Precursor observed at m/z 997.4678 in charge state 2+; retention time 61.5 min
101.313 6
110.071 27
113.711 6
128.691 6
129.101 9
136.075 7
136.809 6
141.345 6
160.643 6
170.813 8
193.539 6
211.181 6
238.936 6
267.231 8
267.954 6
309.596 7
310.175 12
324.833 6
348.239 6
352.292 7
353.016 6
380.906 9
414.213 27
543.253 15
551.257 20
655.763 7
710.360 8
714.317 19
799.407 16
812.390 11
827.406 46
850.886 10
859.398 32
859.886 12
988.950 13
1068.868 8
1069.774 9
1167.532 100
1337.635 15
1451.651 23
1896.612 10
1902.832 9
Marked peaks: y2 +YK = 310.175 | y6 = 812.390 | y9 +PEE = 1167.532 | y11 +GI = 1337.635 | y14++ +HEN = 859.398 | b3 +YIH = 414.213 | b4 +E = 543.253 | b6 +NG = 714.317 | b7 +I = 827.406 | y1-H2O = 129.101 | y14-NH3++ = 850.886 | a7 = 799.407 | prec-NH3++ = 988.950 | imm. H = 110.071 | imm. Y = 136.075
Ranking:
  YIHENGIPEETC(cam)QLYK | 99%
Modifications: carbamidomethylation on C12
Monoisotopic mass: 1992.9251 Da
Bonds covered: 8 of 15
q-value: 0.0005
Precursor neutral mass: 1992.921 Da

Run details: Species sampled: Marchantia polymorpha. Recorded for this sample: run type: fraction series; material: thallus with rhizoids; pooled conditions: Tak-1, Tak-2, Mpfer-1, Mpmri-1; extract: strong cation exchange fractionation; fraction: SCX fraction 8. The protease used was trypsin. The instrument in this experiment was Q Exactive Plus; ions were fragmented by HCD.